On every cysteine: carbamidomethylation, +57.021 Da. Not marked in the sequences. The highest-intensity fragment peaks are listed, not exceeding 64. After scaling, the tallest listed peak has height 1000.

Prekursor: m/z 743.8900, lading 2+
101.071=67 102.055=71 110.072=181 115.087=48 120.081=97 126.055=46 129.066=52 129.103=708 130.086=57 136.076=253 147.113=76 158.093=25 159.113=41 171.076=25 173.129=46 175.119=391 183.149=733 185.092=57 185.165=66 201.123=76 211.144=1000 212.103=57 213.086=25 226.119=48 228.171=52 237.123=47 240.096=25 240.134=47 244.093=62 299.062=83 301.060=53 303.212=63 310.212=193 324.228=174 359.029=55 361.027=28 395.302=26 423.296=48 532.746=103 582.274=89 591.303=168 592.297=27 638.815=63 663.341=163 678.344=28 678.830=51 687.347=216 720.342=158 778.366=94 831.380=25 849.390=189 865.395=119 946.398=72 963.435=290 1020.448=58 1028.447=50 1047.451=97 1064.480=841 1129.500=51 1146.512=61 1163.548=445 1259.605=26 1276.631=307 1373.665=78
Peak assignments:
175.12  y1 +R
303.21  y2 +K
591.30  y4 +CQ
720.34  y5 +E
849.39  y6 +E
963.44  y7 +N
1064.48  y8 +T
532.75  y8(2+)
1163.55  y9 +V
582.27  y9(2+)
1276.63  y10 +L
638.82  y10(2+)
687.35  y11(2+) +P
211.14  b2 +IP
324.23  b3 +L
423.30  b4 +V
158.09  y1-NH3
831.38  y6-H2O
946.40  y7-NH3
1047.45  y8-NH3
1146.51  y9-NH3
1259.61  y10-NH3
678.34  y11-H2O(2+)
678.83  y11-NH3(2+)
183.15  a2
395.30  a4
173.13  int. VT-CO
201.12  int. VT
244.09  int. NE
310.21  int. PLV
101.07  imm. Q
102.06  imm. E
Proposed sequence: IPLVTNEECQKR, 99%
Formula: C62H107N19O21S
Cleavages seen: 10 of 11
Precursor neutral mass: 1485.765 Da
Order not shown by the fragments: C9-Q10

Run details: The sample was prepared from Homo sapiens. The sample: material: peripheral blood mononuclear cells; treatment: untreated control; extract: cytoplasmic proteins; method: LC-MS/MS, Q Exactive. Digest: trypsin. Method used for fragmentation: HCD.